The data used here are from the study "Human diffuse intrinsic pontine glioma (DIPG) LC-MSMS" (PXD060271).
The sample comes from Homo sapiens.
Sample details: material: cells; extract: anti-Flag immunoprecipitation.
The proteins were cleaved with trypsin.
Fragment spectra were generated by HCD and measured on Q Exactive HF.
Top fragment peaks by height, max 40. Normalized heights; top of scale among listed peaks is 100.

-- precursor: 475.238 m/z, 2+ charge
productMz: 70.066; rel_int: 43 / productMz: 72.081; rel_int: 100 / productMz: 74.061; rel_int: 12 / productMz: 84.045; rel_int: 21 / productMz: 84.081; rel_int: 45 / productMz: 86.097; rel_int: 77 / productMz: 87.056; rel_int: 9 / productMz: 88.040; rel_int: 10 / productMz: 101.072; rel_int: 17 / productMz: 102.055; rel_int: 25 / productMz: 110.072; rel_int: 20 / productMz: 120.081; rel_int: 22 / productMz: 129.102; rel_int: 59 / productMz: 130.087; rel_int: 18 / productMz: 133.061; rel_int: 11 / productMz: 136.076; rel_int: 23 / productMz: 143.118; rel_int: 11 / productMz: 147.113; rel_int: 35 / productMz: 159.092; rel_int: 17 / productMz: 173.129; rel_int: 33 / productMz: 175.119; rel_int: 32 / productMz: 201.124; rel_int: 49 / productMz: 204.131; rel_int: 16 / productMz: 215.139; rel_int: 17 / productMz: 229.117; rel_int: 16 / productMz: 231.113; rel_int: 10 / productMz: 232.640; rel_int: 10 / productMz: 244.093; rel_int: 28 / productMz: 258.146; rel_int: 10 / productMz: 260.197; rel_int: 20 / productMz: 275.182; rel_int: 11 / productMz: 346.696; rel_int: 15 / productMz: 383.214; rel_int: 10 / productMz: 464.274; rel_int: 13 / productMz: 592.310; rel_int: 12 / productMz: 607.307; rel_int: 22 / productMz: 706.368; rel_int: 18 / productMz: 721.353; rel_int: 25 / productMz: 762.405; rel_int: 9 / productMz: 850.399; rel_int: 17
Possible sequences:
- VEESC[Propionamide]AIK (likely, 70%)
Ions assigned:
147.113 → y1
260.197 → y2
592.310 → y5
721.353 → y6
850.399 → y7
229.117 → b2
129.102 → y1-H2O
130.087 → y1-NH3
201.124 → a2
72.081 → imm(V)
84.045 → imm(E-H2O)
84.081 → imm(K-NH3)
86.097 → imm(L/I)
102.055 → imm(E)